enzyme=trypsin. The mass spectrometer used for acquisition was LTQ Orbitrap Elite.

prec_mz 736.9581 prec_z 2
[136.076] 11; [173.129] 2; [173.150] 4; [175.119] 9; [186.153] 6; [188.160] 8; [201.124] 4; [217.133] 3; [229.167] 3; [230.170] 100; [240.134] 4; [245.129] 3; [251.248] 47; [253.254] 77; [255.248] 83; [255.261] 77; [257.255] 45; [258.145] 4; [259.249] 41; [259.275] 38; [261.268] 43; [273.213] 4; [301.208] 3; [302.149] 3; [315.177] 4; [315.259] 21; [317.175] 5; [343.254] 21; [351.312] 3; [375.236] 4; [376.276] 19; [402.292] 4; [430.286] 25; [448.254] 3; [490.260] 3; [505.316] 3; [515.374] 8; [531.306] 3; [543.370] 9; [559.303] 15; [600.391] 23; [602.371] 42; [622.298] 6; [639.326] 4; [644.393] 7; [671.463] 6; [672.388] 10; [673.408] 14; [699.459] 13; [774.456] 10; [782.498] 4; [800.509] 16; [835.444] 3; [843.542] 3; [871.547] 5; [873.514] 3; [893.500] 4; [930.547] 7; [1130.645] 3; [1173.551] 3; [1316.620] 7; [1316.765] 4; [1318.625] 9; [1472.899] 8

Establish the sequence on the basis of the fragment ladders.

The precursor at m/z 736.9581, charge 2+, has a neutral mass of 1471.902 Da.

y series from the C-terminal end, starting value H2O + H+ (19.018):
y1 376.276: +357.258 = K(+229.16)
y2 505.316: +129.040 = E
y3 602.371: +97.055 = P
y4 673.408: +71.037 = A
y5 774.456: +101.048 = T
y 930.547: +156.091 = maybe R, or G + V; order not shown
Beyond the last y ion, up to the whole peptide (MH+): 542.36 = a gap, not read here

With a proton (1.007) as the starting point, the b ladder from the N-terminus reads:
b1 343.254: +342.247 = L/I with the terminal +229.16
b2 430.286: +87.032 = S
b3 543.370: +113.084 = L/I
b4 600.391: +57.021 = G
b5 699.459: +99.068 = V
b6 800.509: +101.050 = T
b7 871.547: +71.038 = A
What is left from the last b ion to MH+ less water: 583.35 = a gap, not read here

The matched peptide is [TMT6plex]-ISIGVTAPEK[TMT6plex], calculated mass 1471.902 Da. Telling L from I takes more than these masses.

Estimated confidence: very strong, 99%
Labelled peaks: intact tag 230.170, int SIG-H2O 240.134, int SIG 258.145, a1 315.259, b1 343.254, y1 376.276, a2 402.292, b2 430.286, y2 505.316, a3 515.374, b3 543.370, b4 600.391, y3 602.371, a5 671.463, y4 673.408, b5 699.459, y5 774.456, b6-H2O 782.498, b6 800.509, b7 871.547, y7 930.547, precursor 1472.899